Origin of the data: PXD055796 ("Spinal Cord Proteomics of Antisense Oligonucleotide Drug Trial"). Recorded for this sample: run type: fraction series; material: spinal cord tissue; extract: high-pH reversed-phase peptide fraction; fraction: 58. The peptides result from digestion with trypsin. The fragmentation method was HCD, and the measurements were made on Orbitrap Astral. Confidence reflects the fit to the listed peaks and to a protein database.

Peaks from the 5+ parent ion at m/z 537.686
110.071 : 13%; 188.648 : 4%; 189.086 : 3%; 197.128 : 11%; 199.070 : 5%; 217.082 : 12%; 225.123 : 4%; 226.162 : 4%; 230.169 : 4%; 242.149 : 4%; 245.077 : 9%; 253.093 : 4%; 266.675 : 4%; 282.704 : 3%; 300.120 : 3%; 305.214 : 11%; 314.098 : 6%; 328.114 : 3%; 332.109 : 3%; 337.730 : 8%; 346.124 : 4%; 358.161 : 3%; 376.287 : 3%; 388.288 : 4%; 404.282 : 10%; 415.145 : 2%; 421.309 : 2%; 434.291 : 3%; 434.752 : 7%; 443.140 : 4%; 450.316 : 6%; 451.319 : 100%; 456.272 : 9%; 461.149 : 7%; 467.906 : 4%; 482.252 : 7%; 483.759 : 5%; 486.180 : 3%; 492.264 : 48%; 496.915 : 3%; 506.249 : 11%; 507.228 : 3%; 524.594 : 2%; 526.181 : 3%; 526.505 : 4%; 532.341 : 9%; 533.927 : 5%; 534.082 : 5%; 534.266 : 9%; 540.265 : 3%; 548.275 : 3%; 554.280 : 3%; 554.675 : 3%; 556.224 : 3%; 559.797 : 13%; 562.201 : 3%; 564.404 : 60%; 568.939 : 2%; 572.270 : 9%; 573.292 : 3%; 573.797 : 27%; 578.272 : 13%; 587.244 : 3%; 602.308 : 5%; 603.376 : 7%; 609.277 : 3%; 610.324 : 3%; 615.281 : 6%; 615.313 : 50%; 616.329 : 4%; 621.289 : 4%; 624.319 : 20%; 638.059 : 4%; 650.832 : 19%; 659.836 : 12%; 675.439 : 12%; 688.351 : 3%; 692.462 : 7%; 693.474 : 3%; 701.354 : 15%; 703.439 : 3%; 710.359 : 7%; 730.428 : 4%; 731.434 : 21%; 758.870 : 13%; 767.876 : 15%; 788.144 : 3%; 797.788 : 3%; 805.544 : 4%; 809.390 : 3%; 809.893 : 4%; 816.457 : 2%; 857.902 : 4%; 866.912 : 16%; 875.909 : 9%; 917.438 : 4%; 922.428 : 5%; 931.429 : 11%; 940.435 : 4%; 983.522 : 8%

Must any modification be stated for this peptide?
Affirmative: a TMTpro tag on the N-terminus and a TMTpro tag on K18.

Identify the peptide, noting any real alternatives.
[TMTpro]-VQAQHDYTATDTDELQLK[TMTpro]
Confidence in the match: 0.99

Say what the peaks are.
110.071 (H immonium); 189.086 (internal-TD-CO); 199.070 (internal-TD-H2O); 217.082 (internal-TD); 226.162 (y1^2); 242.149 (internal-LQ); 245.077 (internal-DE); 253.093 (internal-HD); 282.704 (y2^2); 305.214 (intact tag); 314.098 (internal-DTD-H2O); 328.114 (internal-TDE-H2O); 332.109 (internal-DTD); 346.124 (internal-TDE); 358.161 (internal-DEL); 376.287 (a1); 404.282 (b1); 434.291 (y1-NH3); 434.752 (b5^2); 451.319 (y1); 461.149 (internal-DTDE); 492.264 (b6^2); 532.341 (b2); 534.082 (prec-H2O^5); 564.404 (y2); 573.797 (b7^2); 603.376 (b3); 615.313 (b8-H2O^2); 624.319 (b8^2); 650.832 (b9-H2O^2); 659.836 (b9^2); 675.439 (y3-NH3); 692.462 (y3); 701.354 (b10-H2O^2); 703.439 (a4); 710.359 (b10^2); 731.434 (b4); 758.870 (b11-H2O^2); 767.876 (b11^2); 805.544 (y4); 809.390 (b12-H2O^2); 809.893 (b12-NH3^2); 866.912 (b13-H2O^2); 875.909 (b13^2); 931.429 (b14-H2O^2); 940.435 (b14^2); 983.522 (b6)

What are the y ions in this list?
y1, y2, y3 and y4.

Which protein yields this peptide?
Myc box-dependent-interacting protein 1 (BIN1, O00499), residues 525 to 542.

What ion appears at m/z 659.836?
That's b9^2 at m/z 659.836, in other words the first 9 residues (VQAQHDYTA), charge 2+.